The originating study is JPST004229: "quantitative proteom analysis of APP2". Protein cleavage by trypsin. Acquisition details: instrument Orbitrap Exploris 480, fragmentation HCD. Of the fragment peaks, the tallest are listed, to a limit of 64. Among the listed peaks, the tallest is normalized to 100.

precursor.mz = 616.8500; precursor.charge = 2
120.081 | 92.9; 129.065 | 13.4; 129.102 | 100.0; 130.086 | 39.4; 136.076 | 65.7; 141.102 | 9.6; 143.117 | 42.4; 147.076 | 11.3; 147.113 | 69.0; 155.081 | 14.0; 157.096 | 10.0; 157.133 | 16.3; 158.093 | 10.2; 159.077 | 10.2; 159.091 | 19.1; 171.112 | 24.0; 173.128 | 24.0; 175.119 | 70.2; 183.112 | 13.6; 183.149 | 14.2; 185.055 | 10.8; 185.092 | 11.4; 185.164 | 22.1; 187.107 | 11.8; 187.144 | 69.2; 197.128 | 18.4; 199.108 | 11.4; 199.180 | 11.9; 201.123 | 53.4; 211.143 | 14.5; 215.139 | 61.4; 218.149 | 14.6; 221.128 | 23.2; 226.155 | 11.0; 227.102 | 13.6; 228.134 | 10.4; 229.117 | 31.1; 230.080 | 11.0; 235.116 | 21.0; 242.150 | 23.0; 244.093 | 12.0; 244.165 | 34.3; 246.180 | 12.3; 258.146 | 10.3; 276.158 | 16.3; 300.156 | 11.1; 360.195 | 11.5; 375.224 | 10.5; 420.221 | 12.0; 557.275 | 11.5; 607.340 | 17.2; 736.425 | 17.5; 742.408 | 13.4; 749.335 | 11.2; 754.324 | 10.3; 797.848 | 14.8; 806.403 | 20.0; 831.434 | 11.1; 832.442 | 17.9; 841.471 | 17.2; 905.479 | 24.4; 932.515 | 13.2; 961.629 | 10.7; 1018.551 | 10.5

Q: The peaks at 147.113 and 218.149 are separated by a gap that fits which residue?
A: The distance between the peaks is 71.036, which fits the residue mass of alanine (A), 71.037.

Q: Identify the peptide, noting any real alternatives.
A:
1) TLIVEM[Oxidation]LQAAK, 99%

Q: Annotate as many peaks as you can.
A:
y1	147.113
y2	218.149
y7	806.403
y8	905.479
y9	1018.551
b2	215.139
y1-H2O	129.102
y1-NH3	130.086
y2-NH3	201.123
y7-CH4SO	742.408
y8-CH4SO	841.471
b2-H2O	197.128
a2	187.144